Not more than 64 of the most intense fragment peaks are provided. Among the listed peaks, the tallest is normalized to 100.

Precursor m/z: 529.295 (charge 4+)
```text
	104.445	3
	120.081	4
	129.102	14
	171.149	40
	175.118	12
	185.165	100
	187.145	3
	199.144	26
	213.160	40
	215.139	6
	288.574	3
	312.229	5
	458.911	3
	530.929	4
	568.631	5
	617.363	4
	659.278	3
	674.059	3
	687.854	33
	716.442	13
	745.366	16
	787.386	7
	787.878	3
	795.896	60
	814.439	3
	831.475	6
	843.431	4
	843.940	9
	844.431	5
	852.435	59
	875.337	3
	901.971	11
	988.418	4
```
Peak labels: 185.165 -> a2, 795.896 -> y14 2+, 852.435 -> y15 2+, 171.149 -> int. VV-CO, 213.160 -> b2, 687.854 -> y12 2+, 199.144 -> int. VV, 745.366 -> y13 2+, 716.442 -> y6, 175.118 -> y1, 901.971 -> y16 2+, 843.940 -> y15-NH3 2+, 787.386 -> y14-NH3 2+, 831.475 -> y7, 215.139 -> int. IT, 312.229 -> b3, 568.631 -> y15 3+, 843.431 -> y15-H2O 2+, 530.929 -> y14 3+, 617.363 -> y5, 187.145 -> int. IT-CO, 458.911 -> y12 3+, 814.439 -> y7-NH3
Interpretation: VIVVITDGRSQDDVNKISR
Confidence in the match: 0.99
Alternative assignments: n/a
PTMs: none | Calculated monoisotopic mass: 2113.1491 Da | Share of listed intensity explained: 91% | Cleavages seen: 10 of 18 | Organism: Homo sapiens | Precursor neutral mass: 2113.151 Da

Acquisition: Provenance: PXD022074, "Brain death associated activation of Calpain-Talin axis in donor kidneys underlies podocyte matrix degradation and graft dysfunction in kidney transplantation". Taxon: Homo sapiens. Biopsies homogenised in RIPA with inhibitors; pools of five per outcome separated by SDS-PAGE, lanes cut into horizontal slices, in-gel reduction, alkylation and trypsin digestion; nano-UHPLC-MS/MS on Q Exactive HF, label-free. The sample: run type: fraction series; material: kidney cortex biopsy, pooled; fraction: gel slice 03. Cleaved with trypsin. These spectra were measured on Q Exactive HF.